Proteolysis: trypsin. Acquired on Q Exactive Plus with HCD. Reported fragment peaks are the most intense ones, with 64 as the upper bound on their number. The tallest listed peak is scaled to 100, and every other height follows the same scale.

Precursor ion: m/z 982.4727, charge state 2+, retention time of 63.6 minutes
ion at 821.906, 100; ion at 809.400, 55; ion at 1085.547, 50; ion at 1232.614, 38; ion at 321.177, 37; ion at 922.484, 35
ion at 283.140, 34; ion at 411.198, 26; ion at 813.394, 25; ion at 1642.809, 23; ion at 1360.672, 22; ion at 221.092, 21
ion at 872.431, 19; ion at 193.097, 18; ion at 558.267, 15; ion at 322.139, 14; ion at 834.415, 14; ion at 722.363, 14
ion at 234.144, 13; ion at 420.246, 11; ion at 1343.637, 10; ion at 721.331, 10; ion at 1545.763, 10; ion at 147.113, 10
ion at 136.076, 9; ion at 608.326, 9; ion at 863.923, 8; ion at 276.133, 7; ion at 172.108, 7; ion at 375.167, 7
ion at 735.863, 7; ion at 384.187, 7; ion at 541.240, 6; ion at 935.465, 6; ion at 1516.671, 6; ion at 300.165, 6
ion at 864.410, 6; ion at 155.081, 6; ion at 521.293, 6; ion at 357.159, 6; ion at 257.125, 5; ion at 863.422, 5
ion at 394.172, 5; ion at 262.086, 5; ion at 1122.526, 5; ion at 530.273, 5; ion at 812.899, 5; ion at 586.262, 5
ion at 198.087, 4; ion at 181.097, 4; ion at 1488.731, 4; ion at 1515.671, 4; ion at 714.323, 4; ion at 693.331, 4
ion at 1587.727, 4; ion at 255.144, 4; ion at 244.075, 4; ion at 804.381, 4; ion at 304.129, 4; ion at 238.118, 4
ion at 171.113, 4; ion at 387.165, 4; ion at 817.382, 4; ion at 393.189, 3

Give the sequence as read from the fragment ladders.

The precursor is at m/z 982.4727, its charge is 2+, and its neutral mass is 1962.931 Da.

Stepping through the y ions from the C-terminus, beginning from water plus a proton (19.018):
y1 147.113: +128.095 = K
y2 234.144: +87.031 = S
y3 321.177: +87.033 = S
y4 420.246: +99.069 = V
y5 521.293: +101.047 = T
y6 608.326: +87.033 = S
y7 722.363: +114.037 = N
y8 809.400: +87.037 = S
y9 922.484: +113.084 = L/I
y10 1085.547: +163.063 = Y
y11 1232.614: +147.067 = F
y12 1360.672: +128.058 = Q
y13 1488.731: +128.059 = Q
y14 1545.763: +57.032 = G
y15 1642.809: +97.046 = P
Beyond the last y ion, up to the whole peptide (MH+): 321.13 = a gap, not read here

b series, N-terminal residue first, counted from a proton (1.007):
b2 221.092: +220.085 = maybe G + Y; order not shown
b3 322.139: +101.047 = T

What the steps support is [220.085]TPGQQFYLSNSTVSSK; they leave the rest open. L = Leu or Ile.

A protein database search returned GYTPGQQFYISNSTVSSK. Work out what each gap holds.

GY accounts for the 220.085 gap (calc. 220.085).
Calculated mass 1962.932 Da; observed 1962.931 Da.

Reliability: confident
Labelled peaks: {"y1": 147.113, "y2": 234.144, "y3": 321.177, "y4": 420.246, "y5": 521.293, "y6": 608.326, "y7": 722.363, "y8": 809.400, "y9": 922.484, "y10": 1085.547, "y11": 1232.614, "y12": 1360.672, "y13": 1488.731, "y14": 1545.763, "y15": 1642.809, "y15^2": 821.906, "y16^2": 872.431, "b2": 221.092, "b3": 322.139, "y12-NH3": 1343.637, "y13-H2O^2": 735.863, "y15-H2O^2": 812.899, "y15-NH3^2": 813.394, "y16-H2O^2": 863.422, "y16-NH3^2": 863.923, "b3-H2O": 304.129, "b6-H2O": 586.262, "b7-H2O": 714.323, "a2": 193.097, "internal PG": 155.081, "internal QQ": 257.125, "internal QF": 276.133, "internal PGQ": 283.140, "internal TPGQ": 384.187, "internal PGQQ": 411.198, "internal PGQQF": 558.267, "internal PGQQFY": 721.331, "Y immonium": 136.076}